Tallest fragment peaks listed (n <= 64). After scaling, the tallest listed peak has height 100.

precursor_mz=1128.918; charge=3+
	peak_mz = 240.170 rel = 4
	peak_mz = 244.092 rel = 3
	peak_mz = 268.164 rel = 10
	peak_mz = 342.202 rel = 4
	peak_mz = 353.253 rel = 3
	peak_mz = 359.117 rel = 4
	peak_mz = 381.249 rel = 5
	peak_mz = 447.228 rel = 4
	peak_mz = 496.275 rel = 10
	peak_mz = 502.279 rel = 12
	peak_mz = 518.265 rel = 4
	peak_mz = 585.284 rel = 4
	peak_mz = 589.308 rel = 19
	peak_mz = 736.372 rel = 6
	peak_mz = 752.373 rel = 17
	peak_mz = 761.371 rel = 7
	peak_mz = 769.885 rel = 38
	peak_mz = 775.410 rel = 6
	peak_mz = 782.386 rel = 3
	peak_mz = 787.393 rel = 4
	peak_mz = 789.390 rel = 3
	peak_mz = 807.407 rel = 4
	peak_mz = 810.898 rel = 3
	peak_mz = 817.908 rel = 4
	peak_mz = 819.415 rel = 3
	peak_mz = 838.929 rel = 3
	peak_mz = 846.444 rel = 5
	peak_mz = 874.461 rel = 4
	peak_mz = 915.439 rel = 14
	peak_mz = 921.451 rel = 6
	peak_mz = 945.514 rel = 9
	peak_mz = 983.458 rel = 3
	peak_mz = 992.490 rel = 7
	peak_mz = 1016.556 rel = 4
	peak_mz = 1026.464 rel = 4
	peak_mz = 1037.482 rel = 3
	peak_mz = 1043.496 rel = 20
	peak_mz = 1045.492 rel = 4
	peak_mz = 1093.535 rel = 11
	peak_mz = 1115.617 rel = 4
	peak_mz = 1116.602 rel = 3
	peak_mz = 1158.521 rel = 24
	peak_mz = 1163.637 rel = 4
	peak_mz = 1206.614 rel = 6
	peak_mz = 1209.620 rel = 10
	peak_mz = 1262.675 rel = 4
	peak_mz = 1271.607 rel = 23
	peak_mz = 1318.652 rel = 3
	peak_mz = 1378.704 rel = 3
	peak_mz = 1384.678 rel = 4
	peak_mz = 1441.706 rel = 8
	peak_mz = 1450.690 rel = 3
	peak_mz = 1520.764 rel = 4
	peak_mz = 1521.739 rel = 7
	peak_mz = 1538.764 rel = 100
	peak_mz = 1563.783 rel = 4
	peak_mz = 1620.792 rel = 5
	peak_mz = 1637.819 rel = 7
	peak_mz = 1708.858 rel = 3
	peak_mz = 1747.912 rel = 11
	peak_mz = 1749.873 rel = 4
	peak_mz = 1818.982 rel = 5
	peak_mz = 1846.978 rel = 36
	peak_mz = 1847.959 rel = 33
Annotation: y13 1538.764 | y13++ 769.885 | b17 1846.978 | y9 1158.521 | y10 1271.607 | y8 1043.496 | y5 589.308 | y6 752.373 | y7 915.439 | y4 502.279 | b16 1747.912 | int. AVP 268.164 | b11 1209.620 | int. PGILD 496.275 | y12 1441.706 | y13-NH3++ 761.371 | y14 1637.819 | y13-NH3 1521.739 | y14-NH3 1620.792 | int. LAVP 381.249 | b16++ 874.461 | y8-NH3 1026.464 | y13-H2O 1520.764 | b14 1563.783 | b3 342.202 | int. DQD 359.117 | y11 1384.678 | b5 585.284 | b14++ 782.386 | y14++ 819.415 | int. DQ 244.092 | y15 1708.858 | b7 789.390 | b15++ 838.929 | y14-NH3++ 810.898
Best hit: LLDQDFGIGLHPEQLAVPGILDQYYSPMVR
Confidence: firm
Could also be: none in contention
PTMs: none; Theoretical neutral mass: 3383.7224 Da; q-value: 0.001; Source protein: SHSP domain-containing protein (100118094, A0A7M7TCA2); Protein positions: 21-50; Precursor neutral mass: 3383.732 Da

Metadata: The sample originates from Nasonia vitripennis. Proteolysis: trypsin. Acquisition instrument: Q Exactive HF.